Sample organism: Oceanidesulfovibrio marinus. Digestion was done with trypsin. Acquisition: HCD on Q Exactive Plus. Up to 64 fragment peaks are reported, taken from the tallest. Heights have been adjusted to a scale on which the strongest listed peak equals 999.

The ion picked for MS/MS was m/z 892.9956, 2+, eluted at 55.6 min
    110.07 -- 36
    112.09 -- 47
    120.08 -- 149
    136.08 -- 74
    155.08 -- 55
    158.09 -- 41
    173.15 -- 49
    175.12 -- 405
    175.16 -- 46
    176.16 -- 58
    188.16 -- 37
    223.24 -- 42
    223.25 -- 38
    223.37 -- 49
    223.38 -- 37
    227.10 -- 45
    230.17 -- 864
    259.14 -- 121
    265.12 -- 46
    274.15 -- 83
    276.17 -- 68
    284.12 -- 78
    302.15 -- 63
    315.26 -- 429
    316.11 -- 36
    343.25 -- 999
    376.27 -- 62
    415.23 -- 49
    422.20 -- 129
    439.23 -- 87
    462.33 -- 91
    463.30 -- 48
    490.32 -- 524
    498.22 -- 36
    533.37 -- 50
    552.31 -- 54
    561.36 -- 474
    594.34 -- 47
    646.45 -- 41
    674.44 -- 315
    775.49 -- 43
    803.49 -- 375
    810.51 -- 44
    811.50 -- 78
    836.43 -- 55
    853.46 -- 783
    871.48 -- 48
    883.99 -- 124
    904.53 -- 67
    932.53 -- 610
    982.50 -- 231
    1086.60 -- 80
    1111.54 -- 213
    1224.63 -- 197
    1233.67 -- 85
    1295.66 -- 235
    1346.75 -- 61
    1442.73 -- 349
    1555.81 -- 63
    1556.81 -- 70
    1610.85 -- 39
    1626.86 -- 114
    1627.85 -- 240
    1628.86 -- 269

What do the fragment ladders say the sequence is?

With a charge of 2+, the precursor at m/z 892.9956 amounts to 1783.977 Da as a neutral molecule.

y ladder, read from the C-terminal end, beginning with water plus a proton (19.018):
y1 175.12: +156.10 = R
y2 276.17: +101.05 = T
y3 439.23: +163.06 = Y
y4 552.31: +113.08 = L/I
y? 853.46: +301.15 = unidentified residues
y? 982.50: +129.04 = E
y? 1111.54: +129.04 = E
y? 1224.63: +113.09 = L/I
y? 1295.66: +71.03 = A
y? 1442.73: +147.07 = F
From the final y ion to the whole peptide (MH+): 342.25 = L/I with the terminal +229.16

b ladder (N-terminus first), start = proton (1.007):
b1 343.25: +342.24 = L/I with the terminal +229.16
b2 490.32: +147.07 = F
b3 561.36: +71.04 = A
b4 674.44: +113.08 = L/I
b5 803.49: +129.05 = E
b6 932.53: +129.04 = E
b8 1086.60: +154.07 = tentatively G + P, order unknown
b9 1233.67: +147.07 = F
b10 1346.75: +113.08 = L/I
Gap from the last b ion to MH+ - H2O: 420.22 = unidentified residues

These steps get as far as (tmt)-LFALEE[gap 154.07]FLYTR, leaving the gaps open. Mass does not tell L from I, so L stands for either.

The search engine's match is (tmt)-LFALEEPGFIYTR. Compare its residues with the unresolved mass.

154.07 = PG (calculated 154.074)
Its calculated mass is 1783.971 Da, and the precursor gives 1783.977.

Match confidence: almost certain
Assignments:
ion	m/z
b1	343.25
cleaved tag	230.17
y7	853.46
b6	932.53
b2	490.32
b3	561.36
a1	315.26
y1	175.12
b5	803.49
y12	1442.73
b4	674.44
y11	1295.66
y8	982.50
y9	1111.54
y10	1224.63
imm(F)	120.08
y3-NH3	422.20
precursor-H2O 2+	883.99
y2-NH3	259.14
a2	462.33
y3	439.23
b9	1233.67
b8	1086.60
internal EPG	284.12
imm(Y)	136.08
y2	276.17
a6	904.53
internal PGF	302.15
b10	1346.75
y7-NH3	836.43
internal PG	155.08
y4	552.31
a3	533.37
internal PGFI	415.23
imm(R-NH3)	112.09
internal YT	265.12
internal EP	227.10
a5	775.49
a4	646.45
y1-NH3	158.09